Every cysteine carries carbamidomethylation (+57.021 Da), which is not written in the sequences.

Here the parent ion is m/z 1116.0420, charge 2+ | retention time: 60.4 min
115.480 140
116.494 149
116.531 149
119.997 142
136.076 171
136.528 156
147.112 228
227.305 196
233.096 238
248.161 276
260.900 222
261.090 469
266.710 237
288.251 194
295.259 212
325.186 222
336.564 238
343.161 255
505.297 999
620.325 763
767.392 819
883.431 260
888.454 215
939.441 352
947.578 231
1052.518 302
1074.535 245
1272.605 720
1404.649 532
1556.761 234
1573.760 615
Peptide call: MELGAGVGLMGYLGDFN[+0.9840]GSLTK - highly likely
Modifications: deamidation on N17
Elemental formula: C98H155N23O32S2
Mass error: +2.0 ppm
Share of listed intensity explained: 58%
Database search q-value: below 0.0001
Residues whose order the peaks leave open: M1-E2, L3-V7, G8-M10, G11-Y12, G14-D15, G18-L20
Peak identities: y1 +K at 147.112, y2 +T at 248.161, y5 +GSL at 505.297, y6 +N[+0.9840] at 620.325, y7 +F at 767.392, y9 +GD at 939.441, y10 +L at 1052.518, y12 +GY at 1272.605, y15 +GLM at 1573.760, b2 +ME at 261.090, a2 at 233.096, Y immonium at 136.076

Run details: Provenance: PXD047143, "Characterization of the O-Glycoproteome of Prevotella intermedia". Organism(s): Prevotella intermedia ATCC 25611 = DSM 20706. Experimental condition: strain: ATCC 25611. Cleaved with trypsin. The instrument used was Orbitrap Fusion Lumos.